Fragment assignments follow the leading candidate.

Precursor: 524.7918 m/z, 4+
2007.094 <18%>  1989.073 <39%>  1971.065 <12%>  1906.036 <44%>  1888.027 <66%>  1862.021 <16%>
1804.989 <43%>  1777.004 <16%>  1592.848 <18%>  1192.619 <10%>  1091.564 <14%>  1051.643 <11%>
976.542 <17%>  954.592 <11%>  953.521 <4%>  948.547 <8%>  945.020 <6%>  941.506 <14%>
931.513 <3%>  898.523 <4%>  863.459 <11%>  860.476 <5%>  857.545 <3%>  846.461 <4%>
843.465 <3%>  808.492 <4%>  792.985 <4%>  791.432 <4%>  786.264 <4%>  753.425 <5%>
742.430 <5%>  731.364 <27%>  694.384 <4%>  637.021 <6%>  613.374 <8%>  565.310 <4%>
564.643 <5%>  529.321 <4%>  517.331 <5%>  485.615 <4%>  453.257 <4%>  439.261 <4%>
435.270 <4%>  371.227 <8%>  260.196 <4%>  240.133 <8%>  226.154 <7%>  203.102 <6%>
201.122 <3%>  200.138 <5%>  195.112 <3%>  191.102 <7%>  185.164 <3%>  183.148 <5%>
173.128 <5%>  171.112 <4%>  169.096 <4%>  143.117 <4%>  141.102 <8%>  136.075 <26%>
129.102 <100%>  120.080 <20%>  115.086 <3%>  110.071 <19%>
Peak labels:
ion	m/z
y2 +TA	191.10
y7	791.43
b2 +AP	169.10
b7	863.46
b8 +I	976.54
b9 +D	1091.56
b10 +T	1192.62
b13 +IMR	1592.85
b14^2 +V	846.46
b14^3	564.64
b15 +L	1804.99
b16 +T	1906.04
b16^2	953.52
b17 +T	2007.09
b16-H2O	1888.03
b16-NH3^2	945.02
b17-H2O	1989.07
a2	141.10
a8	948.55
a15	1777.00
int. TT	203.10
imm. H	110.07
What it could be:
1. APSKRWHIDTIMRVLTTA - confident, 99%
Elemental formula: C93H154N28O25S | Theoretical neutral mass: 2095.1361 Da | Precursor mass error: +1.0 ppm | Bonds covered: 11 of 17 | Species: Bos taurus | Observed mass: 2095.138 Da | Order not shown by the fragments: A1-P2, S3-H7, M12-R13

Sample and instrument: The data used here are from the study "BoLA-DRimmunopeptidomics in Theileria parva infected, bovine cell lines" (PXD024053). Material from Bos taurus was analysed. Cell lysis, BoLA-I depletion then BoLA-DR immunoaffinity capture (ILA-21), acid elution, RP-HPLC fractionation with odd/even pooling; nanoLC-MS/MS on PepMap C18, HCD top20 on Orbitrap Fusion Lumos or Q Exactive HF-X. Protease digestion: not performed.